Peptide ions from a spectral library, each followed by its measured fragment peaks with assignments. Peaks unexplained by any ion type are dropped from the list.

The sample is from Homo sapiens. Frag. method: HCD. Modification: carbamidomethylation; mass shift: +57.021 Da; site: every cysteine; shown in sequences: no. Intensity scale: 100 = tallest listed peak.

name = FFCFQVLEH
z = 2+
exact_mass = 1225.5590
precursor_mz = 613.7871
101.071 | 2 (imm(Q))
110.072 | 9 (imm(H))
120.081 | 100 (imm(F))
133.043 | 13 (imm(C(cam)))
156.077 | 26 (y1)
185.165 | 1 (internal VL-CO)
213.159 | 1 (internal VL)
228.135 | 1 (internal QV)
267.109 | 6 (y2-H2O)
267.149 | 43 (a2)
276.135 | 4 (internal FQ)
280.112 | 12 (internal FC-CO)
285.119 | 8 (y2)
295.144 | 11 (b2)
308.106 | 21 (internal FC)
375.203 | 4 (internal FQV)
386.697 | 2 (y6 2+)
398.203 | 11 (y3)
436.166 | 9 (internal CFQ)
455.175 | 7 (b3)
457.712 | 1 (y7-H2O 2+)
488.283 | 1 (internal FQVL)
497.271 | 6 (y4)
535.232 | 8 (internal CFQV)
608.305 | 5 (y5-NH3)
625.326 | 5 (y5)
772.390 | 35 (y6)
932.432 | 14 (y7)
1079.487 | 4 (y8)
Estimated confidence: 0.99

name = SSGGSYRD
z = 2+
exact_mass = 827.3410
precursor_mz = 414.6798
112.087 | 4 (imm(R-NH3))
115.050 | 3 (internal GG)
117.066 | 5 (internal SG-CO)
127.050 | 3 (internal SG-H2O)
134.045 | 3 (y1)
136.076 | 23 (imm(Y))
145.061 | 8 (internal SG)
147.076 | 51 (a2)
157.061 | 14 (b2-H2O)
175.071 | 23 (b2)
184.072 | 3 (internal SGG-H2O)
202.082 | 4 (internal SGG)
214.082 | 6 (b3-H2O)
223.108 | 4 (internal SY-CO)
251.103 | 2 (internal SY)
270.625 | 2 (y4 2+)
273.120 | 9 (y2-NH3)
290.149 | 3 (y2)
318.640 | 3 (y6-H2O 2+)
362.155 | 2 (y7-H2O 2+)
436.181 | 3 (y3-NH3)
453.209 | 10 (y3)
464.224 | 2 (internal GSYR)
522.235 | 4 (y4-H2O)
540.243 | 16 (y4)
579.249 | 2 (y5-H2O)
580.240 | 1 (y5-NH3)
597.262 | 28 (y5)
636.272 | 5 (y6-H2O)
654.284 | 100 (y6)
723.305 | 5 (y7-H2O)
741.313 | 14 (y7)
Estimated confidence: 0.99